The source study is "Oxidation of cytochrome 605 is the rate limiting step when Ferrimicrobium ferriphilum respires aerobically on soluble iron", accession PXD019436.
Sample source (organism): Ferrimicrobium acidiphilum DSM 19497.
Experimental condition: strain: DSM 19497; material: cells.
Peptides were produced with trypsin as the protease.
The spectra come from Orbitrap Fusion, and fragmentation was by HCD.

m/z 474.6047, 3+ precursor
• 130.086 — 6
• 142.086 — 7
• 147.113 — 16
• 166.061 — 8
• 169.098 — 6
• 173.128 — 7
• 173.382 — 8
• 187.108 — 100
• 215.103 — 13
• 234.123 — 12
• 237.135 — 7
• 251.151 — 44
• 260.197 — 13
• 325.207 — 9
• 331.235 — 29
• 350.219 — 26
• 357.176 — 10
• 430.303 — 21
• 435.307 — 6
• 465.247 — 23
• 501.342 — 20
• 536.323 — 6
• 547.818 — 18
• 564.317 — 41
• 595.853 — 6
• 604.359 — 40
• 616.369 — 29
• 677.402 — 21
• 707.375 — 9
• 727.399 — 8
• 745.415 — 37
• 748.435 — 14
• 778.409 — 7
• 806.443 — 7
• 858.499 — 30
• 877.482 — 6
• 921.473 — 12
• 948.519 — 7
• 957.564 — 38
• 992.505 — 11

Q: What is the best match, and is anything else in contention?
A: DVLHVIEDAVAIK, very strong, 99%

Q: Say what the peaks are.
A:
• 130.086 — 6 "y1-NH3+"
• 142.086 — 7 "?"
• 147.113 — 16 "y1+"
• 166.061 — 8 "?"
• 169.098 — 6 "?"
• 173.128 — 7 "?"
• 173.382 — 8 "?"
• 187.108 — 100 "a2+"
• 215.103 — 13 "b2+"
• 234.123 — 12 "?"
• 237.135 — 7 "internal HV"
• 251.151 — 44 "internal LH"
• 260.197 — 13 "y2+"
• 325.207 — 9 "?"
• 331.235 — 29 "y3+"
• 350.219 — 26 "internal VLH"
• 357.176 — 10 "internal DAVA"
• 430.303 — 21 "y4+"
• 435.307 — 6 "?"
• 465.247 — 23 "b4+"
• 501.342 — 20 "y5+"
• 536.323 — 6 "a5+"
• 547.818 — 18 "y10++"
• 564.317 — 41 "b5+"
• 595.853 — 6 "y11-NH3++"
• 604.359 — 40 "y11++"
• 616.369 — 29 "y6+"
• 677.402 — 21 "b6+"
• 707.375 — 9 "?"
• 727.399 — 8 "y7-H2O+"
• 745.415 — 37 "y7+"
• 748.435 — 14 "?"
• 778.409 — 7 "?"
• 806.443 — 7 "b7+"
• 858.499 — 30 "y8+"
• 877.482 — 6 "?"
• 921.473 — 12 "b8+"
• 948.519 — 7 "?"
• 957.564 — 38 "y9+"
• 992.505 — 11 "b9+"

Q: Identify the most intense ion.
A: Peak m/z 187.108 -> a2+: the first 2 residues (DV), charge 1+, minus CO.

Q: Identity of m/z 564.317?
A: mz=564.317; ion=b5+; description=the first 5 residues (DVLHV), charge 1+

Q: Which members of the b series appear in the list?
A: b2, b4, b5, b6, b7, b8 and b9.